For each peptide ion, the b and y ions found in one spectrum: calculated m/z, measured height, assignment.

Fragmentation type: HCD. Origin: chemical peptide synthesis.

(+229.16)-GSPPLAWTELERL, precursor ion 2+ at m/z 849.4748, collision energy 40
1411.758/6 = y12
1410.747/3 = b11
1324.726/14 = y11
1227.673/14 = y10
1168.620/5 = b9
1130.620/5 = y9
1039.577/3 = b8
1017.536/10 = y8
946.499/7 = y7
938.530/6 = b7
760.420/6 = y6
752.450/57 = b6
681.413/35 = b5
662.867/7 = y11 2+
659.372/4 = y5
614.340/9 = y10 2+
530.330/21 = y4
471.276/8 = b3
417.246/23 = y3
374.224/100 = b2
288.203/43 = y2
287.192/64 = b1
132.102/2 = y1

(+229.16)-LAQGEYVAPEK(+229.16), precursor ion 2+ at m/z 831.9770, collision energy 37
1320.700/5 = y10
1287.678/2 = b10
1249.663/2 = y9
1121.604/8 = y8
1064.583/2 = y7
1061.583/25 = b8
990.546/32 = b7
935.540/9 = y6
891.477/45 = b6
772.477/13 = y5
728.414/46 = b5
673.408/50 = y4
602.371/100 = y3
599.371/11 = b4
542.350/25 = b3
505.318/6 = y2
414.291/36 = b2
376.276/42 = y1
343.254/47 = b1

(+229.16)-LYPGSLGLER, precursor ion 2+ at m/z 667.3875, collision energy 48
1159.656/2 = b9
1030.613/1 = b8
991.521/3 = y9
917.529/6 = b7
860.508/2 = b6
828.457/16 = y8
747.424/16 = b5
731.405/7 = y7
674.383/4 = y6
660.392/12 = b4
603.370/1 = b3
587.351/7 = y5
506.318/41 = b2
474.267/9 = y4
417.246/3 = y3
343.254/93 = b1
304.162/8 = y2
175.119/100 = y1

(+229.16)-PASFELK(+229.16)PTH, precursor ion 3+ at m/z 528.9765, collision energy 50
874.487/5 = b6
761.403/26 = b5
711.435/2 = y4
632.361/16 = b4
616.376/2 = b7 2+
485.292/44 = b3
398.260/27 = b2
354.177/8 = y3
327.223/2 = b1
257.124/19 = y2
156.077/100 = y1

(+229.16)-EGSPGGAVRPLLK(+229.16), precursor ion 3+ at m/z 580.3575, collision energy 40
1236.799/8 = y10
884.468/19 = b8
785.399/64 = b7
714.362/49 = b6
699.497/100 = y4
690.930/29 = y12 2+
662.419/6 = y11 2+
657.341/7 = b5
625.856/7 = b11 2+
618.903/34 = y10 2+
602.444/20 = y3
520.788/22 = b9 2+
503.266/66 = b3
489.360/52 = y2
428.303/4 = y5 2+
416.234/20 = b2
376.276/64 = y1
359.213/33 = b1
350.252/8 = y4 2+

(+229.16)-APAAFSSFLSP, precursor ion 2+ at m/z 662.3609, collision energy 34
1208.651/14 = b10
1121.619/31 = b9
1008.535/75 = b8
861.467/75 = b7
774.435/27 = b6
687.403/39 = b5
540.334/100 = b4
469.297/11 = b3
316.187/1 = y3
301.207/19 = b1
203.103/81 = y2
116.071/64 = y1

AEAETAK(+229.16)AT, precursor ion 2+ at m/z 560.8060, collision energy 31
920.525/45 = y7
849.488/35 = y6
720.445/84 = y5
619.398/54 = y4
548.361/57 = y3
501.277/51 = b8 2+
401.167/12 = b4
272.124/44 = b3
201.087/100 = b2
191.103/15 = y2
120.066/9 = y1

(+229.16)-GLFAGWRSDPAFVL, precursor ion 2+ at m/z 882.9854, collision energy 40
1478.779/2 = y13
1365.695/3 = y12
1219.642/7 = b9
1218.627/5 = y11
1104.615/1 = b8
861.482/14 = b6
817.438/2 = b13 2+
767.904/4 = b12 2+
748.388/2 = y7
694.370/11 = b11 2+
675.403/38 = b5
661.356/2 = y6
658.851/4 = b10 2+
618.381/23 = b4
610.325/100 = b9 2+
609.817/3 = y11 2+
552.811/5 = b8 2+
547.344/24 = b3
546.329/3 = y5
509.295/10 = b7 2+
400.276/25 = b2
287.192/28 = b1
231.170/5 = y2
132.102/1 = y1

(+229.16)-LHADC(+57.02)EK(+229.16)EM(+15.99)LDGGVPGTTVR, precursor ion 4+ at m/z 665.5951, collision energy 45
1071.579/4 = y11
958.495/7 = y10
955.451/6 = b6
937.463/1 = b12 2+
843.468/16 = y9
826.408/4 = b5
794.897/2 = b9 2+
786.447/4 = y8
762.382/3 = b17 3+
729.425/2 = y7
721.379/18 = b8 2+
666.377/29 = b4
656.858/11 = b7 2+
630.357/100 = y6
551.350/9 = b3
533.304/57 = y5
530.267/4 = b9 3+
481.255/20 = b8 3+
480.313/36 = b2
478.229/10 = b6 2+
476.283/11 = y4
438.241/33 = b7 3+
413.708/11 = b5 2+
375.235/5 = y3
343.254/38 = b1
333.692/42 = b4 2+
315.682/17 = y6 2+
276.179/6 = b3 2+
274.187/5 = y2
240.660/27 = b2 2+
175.119/34 = y1

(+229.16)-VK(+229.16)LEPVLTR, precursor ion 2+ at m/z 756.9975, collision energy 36
1338.876/27 = b8
1237.828/13 = b7
1184.756/31 = y8
1124.744/16 = b6
928.623/75 = b4
827.499/15 = y7
799.581/16 = b3
714.414/13 = y6
686.497/22 = b2
669.942/18 = b8 2+
619.418/35 = b7 2+
592.882/15 = y8 2+
585.372/100 = y5
562.876/53 = b6 2+
513.342/27 = b5 2+
464.815/30 = b4 2+
389.251/5 = y3
329.239/20 = b1
276.167/9 = y2
175.119/64 = y1